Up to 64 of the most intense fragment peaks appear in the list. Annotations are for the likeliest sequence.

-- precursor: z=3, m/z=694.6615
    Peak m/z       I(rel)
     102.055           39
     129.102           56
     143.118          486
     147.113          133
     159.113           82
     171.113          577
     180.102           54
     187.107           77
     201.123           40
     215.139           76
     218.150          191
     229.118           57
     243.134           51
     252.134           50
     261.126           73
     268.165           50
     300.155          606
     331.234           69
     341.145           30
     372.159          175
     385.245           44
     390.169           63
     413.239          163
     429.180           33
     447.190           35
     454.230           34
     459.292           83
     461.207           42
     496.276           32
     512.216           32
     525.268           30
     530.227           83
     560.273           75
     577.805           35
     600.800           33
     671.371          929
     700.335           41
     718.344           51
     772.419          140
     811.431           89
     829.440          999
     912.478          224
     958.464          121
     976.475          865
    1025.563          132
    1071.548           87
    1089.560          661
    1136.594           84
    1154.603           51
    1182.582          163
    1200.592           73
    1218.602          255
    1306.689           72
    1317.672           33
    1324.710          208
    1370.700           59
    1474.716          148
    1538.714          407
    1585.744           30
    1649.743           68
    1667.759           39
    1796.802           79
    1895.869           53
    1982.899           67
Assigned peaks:
147.11,y1+ +K
912.48,y7+
1538.71,y13+
1667.76,y14+ +E
1796.80,y15+ +E
1895.87,y16+ +V
1982.90,y17+ +S
187.11,b2+ +VS
129.10,y1-H2O+
1474.72,y13-CH4SO+
1649.74,y14-H2O+
268.17,b3-H2O+
159.11,a2+
102.06,imm. E
Leading candidate: VSVEEPGNENDKYVDIM(ox)K (likely, 65%); alternatively VSVEEPGNENDKYVDLM(ox)K (unlikely, 25%)
Leucine and isoleucine cannot be told apart here.
Measured neutral mass: 2080.963 Da

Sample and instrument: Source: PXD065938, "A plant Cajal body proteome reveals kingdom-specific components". Species of origin: Nicotiana benthamiana. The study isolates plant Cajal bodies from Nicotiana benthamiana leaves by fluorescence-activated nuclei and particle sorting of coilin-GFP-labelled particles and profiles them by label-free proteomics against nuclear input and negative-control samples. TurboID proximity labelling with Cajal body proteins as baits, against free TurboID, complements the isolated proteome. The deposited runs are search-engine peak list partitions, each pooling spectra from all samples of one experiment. The sample: material: leaf nuclear fractions and isolated Cajal bodies; extract: fluorescence-activated sorted nuclei and particles, crosslink reversed; method: label-free, Orbitrap Exploris 480, top20 HCD; pooled peak list. enzyme=trypsin. Where isotope peaks gave a fragment's charge, it was converted to its singly charged m/z.